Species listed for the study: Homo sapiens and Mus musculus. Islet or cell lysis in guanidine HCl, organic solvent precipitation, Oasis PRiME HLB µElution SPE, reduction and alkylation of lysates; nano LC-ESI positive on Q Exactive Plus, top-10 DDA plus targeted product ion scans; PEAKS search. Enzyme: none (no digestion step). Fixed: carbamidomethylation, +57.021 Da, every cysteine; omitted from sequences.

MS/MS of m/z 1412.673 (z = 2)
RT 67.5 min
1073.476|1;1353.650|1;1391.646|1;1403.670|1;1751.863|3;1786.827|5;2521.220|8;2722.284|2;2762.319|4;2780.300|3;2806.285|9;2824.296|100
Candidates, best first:
- TSDYSKYLDSRRAQDFVQWLMNT, tentative
Observed mass: 2823.331 Da
Peak annotations: 1073.476 [b9], 1353.650 [y22-NH3²⁺], 1403.670 [p-H2O²⁺], 1751.863 [y14], 1786.827 [b15], 2521.220 [y20]